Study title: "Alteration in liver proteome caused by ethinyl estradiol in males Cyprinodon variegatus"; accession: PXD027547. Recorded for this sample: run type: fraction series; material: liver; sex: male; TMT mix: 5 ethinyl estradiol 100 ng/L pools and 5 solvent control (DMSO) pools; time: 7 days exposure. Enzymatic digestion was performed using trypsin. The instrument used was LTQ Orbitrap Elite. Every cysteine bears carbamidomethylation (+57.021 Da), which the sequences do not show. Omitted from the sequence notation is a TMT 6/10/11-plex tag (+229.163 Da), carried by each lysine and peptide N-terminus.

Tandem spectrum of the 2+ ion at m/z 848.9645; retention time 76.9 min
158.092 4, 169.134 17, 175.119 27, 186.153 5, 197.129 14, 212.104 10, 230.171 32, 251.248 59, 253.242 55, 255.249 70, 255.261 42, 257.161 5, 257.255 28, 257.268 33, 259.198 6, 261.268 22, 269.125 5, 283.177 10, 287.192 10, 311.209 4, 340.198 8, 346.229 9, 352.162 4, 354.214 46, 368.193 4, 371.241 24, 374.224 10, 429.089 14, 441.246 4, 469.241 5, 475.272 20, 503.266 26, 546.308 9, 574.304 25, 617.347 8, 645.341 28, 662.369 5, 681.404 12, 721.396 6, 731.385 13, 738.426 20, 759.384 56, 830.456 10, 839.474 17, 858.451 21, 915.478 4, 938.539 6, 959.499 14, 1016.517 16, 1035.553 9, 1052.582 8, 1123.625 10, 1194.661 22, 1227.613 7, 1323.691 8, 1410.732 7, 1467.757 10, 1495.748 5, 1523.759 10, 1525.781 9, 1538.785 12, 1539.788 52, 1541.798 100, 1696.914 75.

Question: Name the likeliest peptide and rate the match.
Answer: GSEAANVTGPGGVPVR (99%)

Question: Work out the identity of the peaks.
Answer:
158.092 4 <y1-NH3>, 169.134 17 <unassigned>, 175.119 27 <y1>, 186.153 5 <unassigned>, 197.129 14 <unassigned>, 212.104 10 <internal GPG>, 230.171 32 <cleaved tag>, 251.248 59 <unassigned>, 253.242 55 <unassigned>, 255.249 70 <unassigned>, 255.261 42 <unassigned>, 257.161 5 <y2-NH3>, 257.255 28 <unassigned>, 257.268 33 <unassigned>, 259.198 6 <a1>, 261.268 22 <unassigned>, 269.125 5 <internal GPGG>, 283.177 10 <unassigned>, 287.192 10 <b1>, 311.209 4 <unassigned>, 340.198 8 <unassigned>, 346.229 9 <a2>, 352.162 4 <unassigned>, 354.214 46 <y3-NH3>, 368.193 4 <unassigned>, 371.241 24 <y3>, 374.224 10 <b2>, 429.089 14 <unassigned>, 441.246 4 <unassigned>, 469.241 5 <unassigned>, 475.272 20 <a3>, 503.266 26 <b3>, 546.308 9 <a4>, 574.304 25 <b4>, 617.347 8 <a5>, 645.341 28 <b5>, 662.369 5 <unassigned>, 681.404 12 <y7>, 721.396 6 <y8-NH3>, 731.385 13 <a6>, 738.426 20 <y8>, 759.384 56 <b6>, 830.456 10 <a7>, 839.474 17 <y9>, 858.451 21 <b7>, 915.478 4 <unassigned>, 938.539 6 <y10>, 959.499 14 <b8>, 1016.517 16 <b9>, 1035.553 9 <y11-NH3>, 1052.582 8 <y11>, 1123.625 10 <y12>, 1194.661 22 <y13>, 1227.613 7 <b12>, 1323.691 8 <y14>, 1410.732 7 <y15>, 1467.757 10 <unassigned>, 1495.748 5 <unassigned>, 1523.759 10 <unassigned>, 1525.781 9 <unassigned>, 1538.785 12 <unassigned>, 1539.788 52 <unassigned>, 1541.798 100 <unassigned>, 1696.914 75 <precursor>.

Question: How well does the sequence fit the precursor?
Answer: The computed m/z is 848.9626; the error is therefore +2.2 ppm.

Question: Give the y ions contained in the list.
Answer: y1, y3, y7, y8, y9, y10, y11, y12, y13, y14 and y15.